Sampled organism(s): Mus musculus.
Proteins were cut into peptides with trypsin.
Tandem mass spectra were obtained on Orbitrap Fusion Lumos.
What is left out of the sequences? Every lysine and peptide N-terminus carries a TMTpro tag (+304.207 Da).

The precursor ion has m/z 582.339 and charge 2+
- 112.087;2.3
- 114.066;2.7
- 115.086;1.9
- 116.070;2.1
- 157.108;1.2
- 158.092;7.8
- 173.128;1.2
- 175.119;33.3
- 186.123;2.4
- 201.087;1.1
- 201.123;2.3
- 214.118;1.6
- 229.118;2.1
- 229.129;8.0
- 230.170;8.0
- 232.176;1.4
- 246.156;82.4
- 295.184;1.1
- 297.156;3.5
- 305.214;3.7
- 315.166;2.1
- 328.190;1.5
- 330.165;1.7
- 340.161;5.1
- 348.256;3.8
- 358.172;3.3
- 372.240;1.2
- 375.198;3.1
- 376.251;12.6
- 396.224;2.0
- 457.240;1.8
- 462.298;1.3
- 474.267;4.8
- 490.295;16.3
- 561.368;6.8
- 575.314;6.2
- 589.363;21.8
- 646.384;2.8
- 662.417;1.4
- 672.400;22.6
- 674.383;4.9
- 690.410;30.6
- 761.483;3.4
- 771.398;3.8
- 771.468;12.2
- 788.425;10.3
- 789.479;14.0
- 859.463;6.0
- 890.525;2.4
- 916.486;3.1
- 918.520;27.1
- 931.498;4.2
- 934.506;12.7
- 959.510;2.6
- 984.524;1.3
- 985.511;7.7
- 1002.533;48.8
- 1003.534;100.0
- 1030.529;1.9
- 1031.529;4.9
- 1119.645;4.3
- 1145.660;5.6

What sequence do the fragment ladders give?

Precursor (2+) at m/z 582.339: neutral mass 1162.663 Da.

y ladder, starting at 19.018 for water plus a proton, read from the C-terminus:
y1 175.119: +156.101 = R
y2 246.156: +71.037 = A
y3 375.198: +129.042 = E
y4 474.267: +99.069 = V
y5 575.314: +101.047 = T
y6 674.383: +99.069 = V
y7 788.425: +114.042 = N
From the last y ion to the whole peptide (MH+): 375.25 = A with the terminal +304.21

Reading the b ions from the N-terminus, with a proton (1.007) as the start:
b1 376.251: +375.244 = A with the terminal +304.21
b2 490.295: +114.044 = N
b3 589.363: +99.068 = V
b4 690.410: +101.047 = T
b5 789.479: +99.069 = V
b6 918.520: +129.041 = E
The gap from the last b ion to the whole peptide (MH+, less water) is 227.14, which corresponds to a gap (could be A + R, or L/I + N, or Q + V, in either order)

Peptide match ANVTVEAR; calc. mass 1162.663 Da.

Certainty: near certain
Explained peaks: 175.119 -> y1 +R; 246.156 -> y2 +A; 375.198 -> y3 +E; 474.267 -> y4 +V; 575.314 -> y5 +T; 674.383 -> y6 +V; 788.425 -> y7 +N; 376.251 -> b1 +A; 490.295 -> b2 +N; 589.363 -> b3 +V; 690.410 -> b4 +T; 789.479 -> b5 +V; 918.520 -> b6 +E; 157.108 -> y1-18; 158.092 -> y1-17; 229.129 -> y2-17; 358.172 -> y3-17; 457.240 -> y4-17; 771.398 -> y7-17; 672.400 -> b4-18; 771.468 -> b5-18; 348.256 -> a1; 462.298 -> a2; 561.368 -> a3; 662.417 -> a4; 761.483 -> a5; 890.525 -> a6; 173.128 -> internal-VT-28; 186.123 -> internal-NV-28; 201.087 -> internal-EA; 201.123 -> internal-VT; 214.118 -> internal-NV; 229.118 -> internal-VE; 297.156 -> internal-NVT-18; 315.166 -> internal-NVT; 330.165 -> internal-TVE; 112.087 -> immonium R-17; 305.214 -> tag ion